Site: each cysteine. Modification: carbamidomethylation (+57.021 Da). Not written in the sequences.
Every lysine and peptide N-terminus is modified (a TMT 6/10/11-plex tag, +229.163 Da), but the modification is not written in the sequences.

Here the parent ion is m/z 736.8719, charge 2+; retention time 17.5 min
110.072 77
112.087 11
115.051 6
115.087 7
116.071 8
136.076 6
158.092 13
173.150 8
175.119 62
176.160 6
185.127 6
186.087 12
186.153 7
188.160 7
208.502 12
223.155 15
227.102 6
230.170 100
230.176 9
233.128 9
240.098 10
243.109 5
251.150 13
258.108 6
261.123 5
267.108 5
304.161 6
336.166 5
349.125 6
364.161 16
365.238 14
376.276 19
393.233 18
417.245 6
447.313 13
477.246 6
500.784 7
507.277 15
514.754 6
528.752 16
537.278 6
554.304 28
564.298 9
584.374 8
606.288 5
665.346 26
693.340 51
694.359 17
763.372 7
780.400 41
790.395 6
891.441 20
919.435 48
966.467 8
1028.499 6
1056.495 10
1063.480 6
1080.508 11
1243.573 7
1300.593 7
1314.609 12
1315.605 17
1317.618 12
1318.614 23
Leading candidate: YNGEPEHIER
Certainty: firm, 99%
Modifications: only the fixed ones | Formula: C61[13C]4H98N17[15N]O21 | Cleavages seen: 9 of 9 | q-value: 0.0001 | Neutral mass: 1471.729 Da
Fragment assignments: immonium H at 110.072 | immonium R-NH3 at 112.087 | immonium Y at 136.076 | y1-NH3 at 158.092 | y1 at 175.119 | int. HI-CO at 223.155 | int. EP at 227.102 | cleaved tag at 230.170 | int. HI at 251.150 | int. EH at 267.108 | y2 at 304.161 | int. PEH at 364.161 | a1 at 365.238 | b1 at 393.233 | y3 at 417.245 | int. PEHI at 477.246 | b2 at 507.277 | b7^2 at 528.752 | y4-NH3 at 537.278 | y4 at 554.304 | b3 at 564.298 | int. PEHIE at 606.288 | a4 at 665.346 | b4 at 693.340 | y6-NH3 at 763.372 | y6 at 780.400 | b5 at 790.395 | a6 at 891.441 | b6 at 919.435 | y8 at 966.467 | a7 at 1028.499 | b7 at 1056.495 | y9-NH3 at 1063.480 | y9 at 1080.508

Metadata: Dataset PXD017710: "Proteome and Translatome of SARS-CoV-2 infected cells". Biological source: Homo sapiens. Conditions of this sample: run type: fraction series; material: cells; fraction: 1. The digestion used trypsin. Run on Q Exactive HF, fragmented with HCD.